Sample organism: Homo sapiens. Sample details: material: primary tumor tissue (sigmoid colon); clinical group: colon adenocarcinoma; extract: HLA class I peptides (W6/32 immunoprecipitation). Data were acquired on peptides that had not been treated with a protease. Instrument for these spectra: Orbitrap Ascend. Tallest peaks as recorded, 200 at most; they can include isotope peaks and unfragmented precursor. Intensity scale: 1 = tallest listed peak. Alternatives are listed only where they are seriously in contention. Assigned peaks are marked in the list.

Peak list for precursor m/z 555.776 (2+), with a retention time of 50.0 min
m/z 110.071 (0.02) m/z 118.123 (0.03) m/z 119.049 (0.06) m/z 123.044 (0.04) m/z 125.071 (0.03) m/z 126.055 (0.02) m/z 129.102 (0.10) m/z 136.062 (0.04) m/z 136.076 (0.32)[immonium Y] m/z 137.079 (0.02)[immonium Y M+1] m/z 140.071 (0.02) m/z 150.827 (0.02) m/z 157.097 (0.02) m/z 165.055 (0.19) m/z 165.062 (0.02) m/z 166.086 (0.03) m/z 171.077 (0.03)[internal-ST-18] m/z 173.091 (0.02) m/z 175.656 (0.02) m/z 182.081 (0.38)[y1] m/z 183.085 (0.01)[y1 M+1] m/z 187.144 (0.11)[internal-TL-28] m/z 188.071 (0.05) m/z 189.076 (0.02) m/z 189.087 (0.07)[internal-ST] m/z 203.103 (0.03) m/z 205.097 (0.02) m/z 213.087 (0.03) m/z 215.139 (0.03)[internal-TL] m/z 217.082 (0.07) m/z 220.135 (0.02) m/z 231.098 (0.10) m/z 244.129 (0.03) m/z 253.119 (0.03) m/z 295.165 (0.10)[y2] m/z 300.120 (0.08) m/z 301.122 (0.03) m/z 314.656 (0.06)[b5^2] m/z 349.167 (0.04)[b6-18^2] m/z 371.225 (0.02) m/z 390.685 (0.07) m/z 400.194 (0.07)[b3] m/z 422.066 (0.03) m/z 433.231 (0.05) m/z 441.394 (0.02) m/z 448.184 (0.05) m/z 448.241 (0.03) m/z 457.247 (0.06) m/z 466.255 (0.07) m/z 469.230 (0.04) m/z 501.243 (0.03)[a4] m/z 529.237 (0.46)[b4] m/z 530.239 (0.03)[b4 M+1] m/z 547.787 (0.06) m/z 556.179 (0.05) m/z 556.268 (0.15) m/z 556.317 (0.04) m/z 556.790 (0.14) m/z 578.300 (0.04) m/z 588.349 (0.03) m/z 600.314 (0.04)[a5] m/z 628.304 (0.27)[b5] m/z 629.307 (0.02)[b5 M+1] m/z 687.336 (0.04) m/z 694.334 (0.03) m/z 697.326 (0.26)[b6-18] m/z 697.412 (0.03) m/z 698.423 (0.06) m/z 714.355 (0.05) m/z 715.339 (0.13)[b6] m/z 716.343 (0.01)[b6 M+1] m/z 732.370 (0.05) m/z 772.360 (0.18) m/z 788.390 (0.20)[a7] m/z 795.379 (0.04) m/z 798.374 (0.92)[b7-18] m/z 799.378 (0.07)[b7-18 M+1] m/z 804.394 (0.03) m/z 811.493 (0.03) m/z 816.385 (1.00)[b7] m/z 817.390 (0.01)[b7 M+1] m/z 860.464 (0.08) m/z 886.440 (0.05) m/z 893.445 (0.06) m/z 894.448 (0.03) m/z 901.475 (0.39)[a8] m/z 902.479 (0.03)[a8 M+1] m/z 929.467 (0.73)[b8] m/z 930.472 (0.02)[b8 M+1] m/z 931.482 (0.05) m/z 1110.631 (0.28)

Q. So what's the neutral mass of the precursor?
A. The expression (m/z − 1.00728) × 2 evaluates to 1109.537 Da.

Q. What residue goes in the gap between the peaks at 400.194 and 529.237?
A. Measured gap 129.043 versus residue mass 129.043: a match to glutamate (E).

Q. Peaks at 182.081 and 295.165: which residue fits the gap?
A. The interval measures 113.084 and matches leucine or isoleucine (L/I), residue mass 113.084.

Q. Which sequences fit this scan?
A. RENEVSTLY - almost certain, 99%

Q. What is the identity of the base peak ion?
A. m/z 816.385 is due to b7, that is, the first 7 residues (RENEVST), charge 1+.